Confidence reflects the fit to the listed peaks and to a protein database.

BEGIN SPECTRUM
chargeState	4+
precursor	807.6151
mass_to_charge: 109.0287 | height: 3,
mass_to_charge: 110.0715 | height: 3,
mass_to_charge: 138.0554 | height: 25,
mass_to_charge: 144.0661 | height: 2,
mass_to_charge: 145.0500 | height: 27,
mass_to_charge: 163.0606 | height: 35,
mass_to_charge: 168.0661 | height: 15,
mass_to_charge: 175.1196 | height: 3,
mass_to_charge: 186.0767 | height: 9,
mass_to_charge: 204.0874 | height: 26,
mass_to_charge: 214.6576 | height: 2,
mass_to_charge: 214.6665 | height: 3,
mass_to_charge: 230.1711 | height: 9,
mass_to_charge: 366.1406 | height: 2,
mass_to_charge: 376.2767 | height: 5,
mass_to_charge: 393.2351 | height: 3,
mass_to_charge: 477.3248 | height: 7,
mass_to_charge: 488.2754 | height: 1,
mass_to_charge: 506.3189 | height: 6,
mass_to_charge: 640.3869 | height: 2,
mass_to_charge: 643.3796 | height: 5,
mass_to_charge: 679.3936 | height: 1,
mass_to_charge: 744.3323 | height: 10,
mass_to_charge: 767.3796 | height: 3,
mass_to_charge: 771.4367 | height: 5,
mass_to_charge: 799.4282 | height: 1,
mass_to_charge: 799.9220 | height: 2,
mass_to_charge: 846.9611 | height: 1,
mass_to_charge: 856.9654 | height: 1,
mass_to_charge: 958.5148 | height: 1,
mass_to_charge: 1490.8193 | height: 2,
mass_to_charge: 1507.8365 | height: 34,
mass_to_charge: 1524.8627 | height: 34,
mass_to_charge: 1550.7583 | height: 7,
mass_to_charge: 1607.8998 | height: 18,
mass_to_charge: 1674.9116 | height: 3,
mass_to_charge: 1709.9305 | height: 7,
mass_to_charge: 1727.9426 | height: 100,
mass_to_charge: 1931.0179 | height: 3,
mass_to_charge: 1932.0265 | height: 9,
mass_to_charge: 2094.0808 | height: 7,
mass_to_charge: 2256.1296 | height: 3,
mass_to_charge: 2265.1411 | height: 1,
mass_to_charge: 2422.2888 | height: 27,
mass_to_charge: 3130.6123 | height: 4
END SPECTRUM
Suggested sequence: (tmt)-YIHQN(HexNAc2Hex8)YTK(tmt), 90%
PTMs: a TMT 6/10/11-plex tag on the N-terminus, an N-glycan of composition HexNAc2Hex8 on N5 and a TMT 6/10/11-plex tag on K8 | Calculated monoisotopic mass: 3226.4315 Da | Precursor mass error: -0.1 ppm | Explained intensity: 55% | Bonds covered: 7 of 7 | From protein: Procollagen-lysine,2-oxoglutarate 5-dioxygenase 1 (PLOD1, Q02809) | Protein's organism: Homo sapiens | Stretches of unproven order: none
Explained peaks:
110.0715 → immonium H
138.0554 → ox HexNAc fragment
144.0661 → ox HexNAc fragment
168.0661 → ox HexNAc-2H2O
186.0767 → ox HexNAc-H2O
204.0874 → ox HexNAc
230.1711 → whole tag
366.1406 → ox HexHexNAc
376.2767 → y(1)
393.2351 → b(1)
477.3248 → y(2)
506.3189 → b(2)
640.3869 → y(3)
643.3796 → b(3)
771.4367 → b(4)
1524.8627 → Y0
1727.9426 → Y1
1931.0179 → Y2

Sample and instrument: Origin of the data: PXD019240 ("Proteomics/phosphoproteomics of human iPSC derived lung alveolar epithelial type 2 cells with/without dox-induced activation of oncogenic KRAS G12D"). Derived from Homo sapiens. Digestion enzyme: trypsin. Source instrument: Q Exactive HF-X. Processing: isotope clusters collapsed and converted to charge 1; other peaks left as measured.